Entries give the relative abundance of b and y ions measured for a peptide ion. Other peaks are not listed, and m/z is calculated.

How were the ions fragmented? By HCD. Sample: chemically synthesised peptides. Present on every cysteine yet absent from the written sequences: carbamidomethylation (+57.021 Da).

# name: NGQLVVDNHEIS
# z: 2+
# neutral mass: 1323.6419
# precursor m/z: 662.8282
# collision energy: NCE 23
mz,int,Ion
106.050,30,y1
172.072,90,b2
219.134,60,y2
300.130,1000,b3
413.214,710,b4
485.235,40,y4
512.283,390,b5
553.765,360,b10++
577.296,140,y10++
599.278,120,y5
605.807,60,y11++
610.307,450,b11++
611.351,120,b6
714.305,440,y6
726.378,40,b7
813.374,950,y7
912.442,780,y8
977.480,20,b9
1025.526,530,y9
1106.522,70,b10
1153.585,20,y10
1210.606,10,y11

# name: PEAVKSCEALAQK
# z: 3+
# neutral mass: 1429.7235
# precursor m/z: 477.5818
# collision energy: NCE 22
mz,int,Ion
147.113,110,y1
227.103,270,b2
275.171,20,y2
298.140,50,b3
346.208,50,y3
386.687,30,b7++
397.208,60,b4
410.205,20,y7++
451.208,40,b8++
453.721,30,y8++
459.293,40,y4
486.726,80,b9++
517.769,110,y9++
525.303,20,b5
530.330,60,y5
543.268,90,b10++
567.303,110,y10++
578.787,90,b11++
602.821,1000,y11++
642.816,50,b12++
659.372,40,y6
667.343,600,y12++
819.403,20,y7
906.435,40,y8
972.445,10,b9
1034.530,10,y9
1156.567,20,b11

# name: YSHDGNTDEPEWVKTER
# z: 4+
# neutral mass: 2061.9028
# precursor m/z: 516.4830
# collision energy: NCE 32
mz,int,Ion
175.119,130,y1
251.103,20,b2
267.156,30,y4++
304.162,30,y2
316.690,30,y5++
337.630,20,b6++
348.854,160,y8+++
388.162,60,b3
405.209,160,y3
409.730,160,y6++
445.667,60,b8++
474.251,100,y7++
503.188,50,b4
522.777,1000,y8++
533.304,290,y4
560.210,40,b5
587.299,90,y9++
632.373,200,y5
633.954,20,y16+++
644.812,160,y10++
674.253,140,b6
695.336,30,y11++
775.301,30,b7
818.452,180,y6
890.328,50,b8
947.495,60,y7
1044.547,50,y8

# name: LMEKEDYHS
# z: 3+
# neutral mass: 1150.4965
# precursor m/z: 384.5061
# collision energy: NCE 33
mz,int,Ion
106.050,100,y1
243.109,1000,y2
389.672,330,y6++
406.172,600,y3
454.193,120,y7++
519.714,230,y8++
521.199,270,y4
650.242,750,y5
778.337,720,y6
907.379,300,y7

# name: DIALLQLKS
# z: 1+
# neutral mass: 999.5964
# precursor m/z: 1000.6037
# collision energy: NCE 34
mz,int,Ion
229.118,220,b2
234.145,100,y2
300.155,1000,b3
347.229,60,y3
413.239,870,b4
475.287,110,y4
526.324,360,b5
588.372,100,y5
654.382,150,b6
701.456,40,y6
767.466,90,b7
772.493,30,y7
895.561,10,b8

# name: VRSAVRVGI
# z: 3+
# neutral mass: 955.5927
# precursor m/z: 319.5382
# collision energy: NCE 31
mz,int,Ion
132.102,130,y1
189.123,110,y2
256.177,180,b2
288.192,30,y3
335.211,1000,b6++
343.209,210,b3
384.746,50,b7++
413.256,340,b8++
414.246,400,b4
429.269,110,y8++
444.293,400,y4
513.314,170,b5
543.361,220,y5
614.398,20,y6
701.430,30,y7

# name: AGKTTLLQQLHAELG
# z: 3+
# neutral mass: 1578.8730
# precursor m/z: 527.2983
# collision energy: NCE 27
mz,int,Ion
129.066,10,b2
189.123,180,y2
257.161,40,b3
286.674,30,b6++
343.216,50,b7++
358.208,40,b4
407.245,40,b8++
448.235,20,y8++
459.256,60,b5
471.274,20,b9++
526.262,50,y5
572.340,400,b6
596.346,70,b11++
631.864,110,b12++
639.346,50,y6
685.424,150,b7
696.386,1000,b13++
752.928,120,b14++
767.405,100,y7
813.483,30,b8
895.463,70,y8
941.541,20,b9
1054.625,20,b10

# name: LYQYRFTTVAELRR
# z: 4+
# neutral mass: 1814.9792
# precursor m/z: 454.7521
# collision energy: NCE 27
mz,int,Ion
175.119,20,y1
222.656,50,y3++
277.155,40,b2
416.911,20,y10+++
422.754,20,y7++
471.265,150,y11+++
473.277,10,y8++
513.951,990,y12+++
546.812,20,y9++
568.306,1000,y13+++
622.327,20,b10++

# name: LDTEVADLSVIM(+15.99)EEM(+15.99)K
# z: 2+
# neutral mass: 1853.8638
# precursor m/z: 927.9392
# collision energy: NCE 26
mz,int,Ion
147.113,40,y1
229.118,190,b2
294.148,130,y2
330.166,370,b3
423.191,110,y3
459.209,410,b4
552.233,190,y4
558.277,330,b5
629.314,180,b6
698.839,20,y12++
699.269,410,y5
744.341,270,b7
763.360,10,y13++
812.353,510,y6
813.884,20,y14++
857.425,170,b8
911.421,320,y7
944.457,60,b9
998.453,900,y8
1043.526,20,b10
1111.537,330,y9
1156.610,20,b11
1226.564,600,y10
1297.601,1000,y11
1303.645,10,b12
1396.670,240,y12
1525.712,40,y13
1626.760,10,y14
1741.787,10,y15

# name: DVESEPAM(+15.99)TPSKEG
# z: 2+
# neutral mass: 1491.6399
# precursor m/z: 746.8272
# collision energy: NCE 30
mz,int,Ion
215.103,490,b2
333.177,40,y3
344.145,320,b3
431.177,90,b4
467.221,130,y9++
517.262,310,y5
560.220,30,b5
618.309,130,y6
765.345,60,y7
836.382,50,y8
933.435,1000,y9
1062.477,90,y10
1149.509,220,y11
1278.552,110,y12

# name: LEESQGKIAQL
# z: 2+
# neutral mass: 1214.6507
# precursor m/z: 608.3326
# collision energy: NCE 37
mz,int,Ion
132.102,122,y1
243.134,1000,b2
260.160,78,y2
331.198,33,y3
372.177,122,b3
379.232,22,y7++
444.282,11,y4
459.209,44,b4
572.377,56,y5
587.267,33,b5
629.398,200,y6
644.289,33,b6
757.457,33,y7
772.384,89,b7
844.489,89,y8
885.468,56,b8
956.505,67,b9
973.531,78,y9
1084.563,22,b10
1102.574,22,y10

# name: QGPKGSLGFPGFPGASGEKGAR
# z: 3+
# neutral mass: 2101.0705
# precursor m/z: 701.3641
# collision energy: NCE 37
mz,int,Ion
175.119,100,y1
186.087,20,b2
246.156,10,y2
283.140,30,b3
303.178,40,y3
309.172,10,y6++
352.688,50,y7++
388.206,30,y8++
416.717,90,y9++
431.272,120,y4
465.244,540,y10++
468.257,10,b5
513.772,10,b11++
538.778,20,y11++
555.289,20,b6
560.315,30,y5
615.815,40,y13++
617.337,110,y6
668.373,20,b7
704.369,190,y7
725.394,90,b8
774.402,20,y16++
775.406,100,y8
832.427,360,y9
872.462,130,b9
929.480,1000,y10
1026.537,60,b11
1076.548,20,y11
1133.570,80,y12
1173.605,10,b12
1230.623,70,y13

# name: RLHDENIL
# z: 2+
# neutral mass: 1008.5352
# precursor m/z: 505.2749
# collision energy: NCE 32
mz,int,Ion
132.102,50,y1
245.186,40,y2
261.643,160,b4++
270.192,30,b2
326.164,300,b5++
383.186,1000,b6++
407.251,100,b3
439.728,90,b7++
522.278,160,b4
651.321,140,b5
765.364,740,b6
878.448,50,b7

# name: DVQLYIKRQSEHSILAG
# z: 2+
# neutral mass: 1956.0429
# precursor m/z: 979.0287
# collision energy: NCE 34
mz,int,Ion
215.103,460,b2
260.160,30,y3
343.161,1000,b3
456.245,440,b4
597.336,50,y6
619.309,180,b5
732.393,60,b6
749.394,360,b12++
792.910,560,b13++
849.452,410,b14++
905.994,170,b15++
921.515,60,y16++
1097.570,70,y10
1225.665,100,y11
1338.749,100,y12
1360.722,90,b11